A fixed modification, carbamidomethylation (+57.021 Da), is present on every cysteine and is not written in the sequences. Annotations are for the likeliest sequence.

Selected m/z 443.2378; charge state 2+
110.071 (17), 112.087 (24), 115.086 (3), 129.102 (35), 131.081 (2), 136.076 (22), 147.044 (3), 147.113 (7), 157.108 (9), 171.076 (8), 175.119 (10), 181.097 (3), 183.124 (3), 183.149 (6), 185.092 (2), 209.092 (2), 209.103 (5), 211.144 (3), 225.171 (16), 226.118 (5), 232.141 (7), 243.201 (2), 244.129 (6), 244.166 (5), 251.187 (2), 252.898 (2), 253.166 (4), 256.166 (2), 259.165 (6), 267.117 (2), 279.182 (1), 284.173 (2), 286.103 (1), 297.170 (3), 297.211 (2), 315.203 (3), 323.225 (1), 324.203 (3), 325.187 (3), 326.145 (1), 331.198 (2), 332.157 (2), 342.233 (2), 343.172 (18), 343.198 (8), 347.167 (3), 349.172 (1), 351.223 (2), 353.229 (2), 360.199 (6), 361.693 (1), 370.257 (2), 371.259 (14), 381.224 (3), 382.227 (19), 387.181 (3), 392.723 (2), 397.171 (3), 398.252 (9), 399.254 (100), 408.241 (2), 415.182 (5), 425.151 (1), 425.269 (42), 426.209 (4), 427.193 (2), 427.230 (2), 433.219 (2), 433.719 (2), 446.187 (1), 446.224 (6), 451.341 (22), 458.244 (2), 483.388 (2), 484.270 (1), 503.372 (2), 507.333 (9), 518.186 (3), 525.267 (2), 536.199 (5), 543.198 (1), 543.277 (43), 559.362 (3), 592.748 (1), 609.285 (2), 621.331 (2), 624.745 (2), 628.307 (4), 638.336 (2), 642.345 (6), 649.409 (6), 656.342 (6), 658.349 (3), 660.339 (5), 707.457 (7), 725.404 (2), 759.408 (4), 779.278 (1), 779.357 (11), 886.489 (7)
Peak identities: 147.11 -> y1, 349.17 -> y3, 446.22 -> y4, 543.28 -> y5, 642.35 -> y6, 244.13 -> b2, 343.20 -> b3, 129.10 -> y1-H2O, 525.27 -> y5-H2O, 226.12 -> b2-H2O, 325.19 -> b3-H2O, 315.20 -> a3
Potential peptides:
  DKVPPSDK, 0.90
Modified residues: none | Calculated mass: 884.4603 Da | Precursor mass error: +0.8 ppm | Bond coverage: 5 of 7 | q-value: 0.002 | Precursor neutral mass: 884.461 Da | Order not shown by the fragments: D1-K2, S6-D7

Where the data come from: The protease here was trypsin. Data were collected on Orbitrap Exploris 480.